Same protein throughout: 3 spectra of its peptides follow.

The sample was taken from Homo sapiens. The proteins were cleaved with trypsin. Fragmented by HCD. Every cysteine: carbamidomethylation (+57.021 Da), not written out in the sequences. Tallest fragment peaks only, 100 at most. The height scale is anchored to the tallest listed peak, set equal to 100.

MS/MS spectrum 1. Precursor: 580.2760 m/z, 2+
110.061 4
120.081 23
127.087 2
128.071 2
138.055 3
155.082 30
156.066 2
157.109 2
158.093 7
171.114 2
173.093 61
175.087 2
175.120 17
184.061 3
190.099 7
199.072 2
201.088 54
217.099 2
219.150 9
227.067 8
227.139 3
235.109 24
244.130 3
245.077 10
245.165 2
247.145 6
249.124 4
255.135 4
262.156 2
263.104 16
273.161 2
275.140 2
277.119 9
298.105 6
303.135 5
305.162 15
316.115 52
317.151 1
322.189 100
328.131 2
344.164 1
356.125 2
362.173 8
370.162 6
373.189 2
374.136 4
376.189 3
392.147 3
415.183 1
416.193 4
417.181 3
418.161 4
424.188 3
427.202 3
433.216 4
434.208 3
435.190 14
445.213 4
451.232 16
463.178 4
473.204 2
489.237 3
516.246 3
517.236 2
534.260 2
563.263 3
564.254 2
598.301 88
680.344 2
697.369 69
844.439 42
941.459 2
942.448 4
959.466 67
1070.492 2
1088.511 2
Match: AEDFVFEFR
ID confidence: 0.99
Peak assignments: 120.081: immonium F, 157.109: y1-H2O, 158.093: y1-NH3, 173.093: a2, 175.120: y1, 201.088: b2, 219.150: int. FV-CO, 227.067: int. ED-H2O, 235.109: int. DF-CO, 245.077: int. ED, 247.145: int. FV, 249.124: int. FE-CO, 263.104: int. DF, 277.119: int. FE, 298.105: b3-H2O, 305.162: y2-NH3, 316.115: b3, 322.189: y2, 362.173: int. DFV, 374.136: int. EDF-H2O, 376.189: int. VFE, 392.147: int. EDF, 424.188: int. FEF, 434.208: y3-NH3, 451.232: y3, 598.301: y4, 680.344: y5-NH3, 697.369: y5, 844.439: y6, 941.459: y7-H2O, 942.448: y7-NH3, 959.466: y7, 1070.492: y8-H2O, 1088.511: y8

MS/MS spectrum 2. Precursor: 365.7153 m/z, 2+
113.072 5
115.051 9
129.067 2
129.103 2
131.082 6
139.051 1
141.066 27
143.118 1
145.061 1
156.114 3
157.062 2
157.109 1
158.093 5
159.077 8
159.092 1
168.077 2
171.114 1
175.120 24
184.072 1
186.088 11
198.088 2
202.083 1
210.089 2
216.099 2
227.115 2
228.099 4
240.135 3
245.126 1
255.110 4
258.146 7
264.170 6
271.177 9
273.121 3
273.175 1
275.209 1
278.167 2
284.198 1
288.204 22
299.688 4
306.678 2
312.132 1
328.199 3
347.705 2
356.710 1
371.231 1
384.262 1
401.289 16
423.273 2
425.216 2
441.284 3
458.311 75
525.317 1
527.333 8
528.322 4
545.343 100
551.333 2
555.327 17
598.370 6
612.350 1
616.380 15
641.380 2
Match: GGASGLLR
ID confidence: 0.99
Peak assignments: 115.051: b2, 129.067: int. GA, 131.082: int. AS-CO, 141.066: int. AS-H2O, 143.118: int. GL-CO, 145.061: int. SG, 157.109: y1-H2O, 158.093: a3, 159.077: int. AS, 168.077: b3-H2O, 171.114: int. GL, 175.120: y1, 186.088: b3, 198.088: int. GAS-H2O, 216.099: int. GAS, 240.135: int. SGL-H2O, 245.126: a4, 255.110: b4-H2O, 258.146: int. SGL, 264.170: y5-H2O++, 271.177: y2-NH3, 273.121: b4, 273.175: y5++, 284.198: int. GLL, 288.204: y2, 299.688: y6-H2O++, 312.132: b5-H2O, 328.199: y7-H2O++, 356.710: prec-H2O++, 371.231: int. SGLL, 384.262: y3-NH3, 401.289: y3, 425.216: b6-H2O, 441.284: y4-NH3, 458.311: y4, 527.333: y5-H2O, 528.322: y5-NH3, 545.343: y5, 598.370: y6-H2O, 616.380: y6

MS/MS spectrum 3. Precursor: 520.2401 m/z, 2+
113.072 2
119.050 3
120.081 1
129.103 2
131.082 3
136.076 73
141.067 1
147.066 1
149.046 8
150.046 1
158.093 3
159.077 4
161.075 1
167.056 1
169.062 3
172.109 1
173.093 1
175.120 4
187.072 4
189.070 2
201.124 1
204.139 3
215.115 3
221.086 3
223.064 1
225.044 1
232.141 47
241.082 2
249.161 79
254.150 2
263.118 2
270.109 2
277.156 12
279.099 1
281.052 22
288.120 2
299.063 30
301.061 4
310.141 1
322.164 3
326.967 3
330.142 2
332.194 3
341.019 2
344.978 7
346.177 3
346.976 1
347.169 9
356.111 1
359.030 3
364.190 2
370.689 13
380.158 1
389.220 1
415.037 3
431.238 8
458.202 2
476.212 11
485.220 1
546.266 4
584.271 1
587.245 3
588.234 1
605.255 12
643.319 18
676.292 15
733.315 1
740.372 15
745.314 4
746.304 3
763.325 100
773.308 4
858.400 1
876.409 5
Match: YLSAEEDGR
ID confidence: 0.99
Peak assignments: 131.082: int. SA-CO, 136.076: immonium Y, 141.067: int. SA-H2O, 158.093: y1-NH3, 159.077: int. SA, 175.120: y1, 201.124: int. LS, 215.115: y2-NH3, 232.141: y2, 249.161: a2, 270.109: int. SAE-H2O, 277.156: b2, 288.120: int. SAE, 330.142: y3-NH3, 346.177: b3-H2O, 347.169: y3, 364.190: b3, 458.202: y4-H2O, 476.212: y4, 587.245: y5-H2O, 588.234: y5-NH3, 605.255: y5, 676.292: y6, 745.314: y7-H2O, 746.304: y7-NH3, 763.325: y7, 858.400: y8-H2O, 876.409: y8

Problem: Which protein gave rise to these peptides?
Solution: Fascin-2 (FSCN2, O14926).

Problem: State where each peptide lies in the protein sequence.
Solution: YLSAEEDGR (68-76), AEDFVFEFR (446-454), GGASGLLR (471-478).

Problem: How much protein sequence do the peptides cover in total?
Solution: The peptides cover 26 of the 492 residues, i.e. 5%.